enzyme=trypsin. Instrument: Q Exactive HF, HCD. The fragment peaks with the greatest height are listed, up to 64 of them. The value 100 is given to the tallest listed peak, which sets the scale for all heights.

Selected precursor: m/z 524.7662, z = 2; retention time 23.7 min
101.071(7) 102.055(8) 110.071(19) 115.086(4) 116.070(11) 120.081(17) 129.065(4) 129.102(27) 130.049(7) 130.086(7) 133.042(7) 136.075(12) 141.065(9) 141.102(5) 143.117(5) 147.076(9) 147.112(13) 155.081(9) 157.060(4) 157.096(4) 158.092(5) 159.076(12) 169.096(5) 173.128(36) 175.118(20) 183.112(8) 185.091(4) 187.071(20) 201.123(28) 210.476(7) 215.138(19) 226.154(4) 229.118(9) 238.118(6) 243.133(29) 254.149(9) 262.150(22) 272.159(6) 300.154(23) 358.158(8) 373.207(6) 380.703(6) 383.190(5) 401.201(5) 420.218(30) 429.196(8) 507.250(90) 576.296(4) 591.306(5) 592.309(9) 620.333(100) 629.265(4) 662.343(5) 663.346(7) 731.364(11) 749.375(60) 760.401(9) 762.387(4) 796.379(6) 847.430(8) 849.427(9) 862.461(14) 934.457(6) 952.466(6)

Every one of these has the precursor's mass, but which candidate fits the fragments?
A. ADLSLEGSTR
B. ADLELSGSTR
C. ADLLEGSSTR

Answer B: ADLELSGSTR.

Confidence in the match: firm, 99%
Fragment assignments:
  620.333 y6
  507.250 y5
  749.375 y7
  173.128 internal LS-CO
  420.218 y4
  243.133 internal LE
  201.123 internal LS
  300.154 b3
  175.118 y1
  187.071 b2
  215.138 internal LE-CO
  862.461 y8
  159.076 a2
  731.364 y7-H2O
  229.118 internal DL
  429.196 b4
  183.112 internal LS-H2O
  358.158 internal DLE
  102.055 imm. E
  272.159 a3
  158.092 y1-NH3
  401.201 a4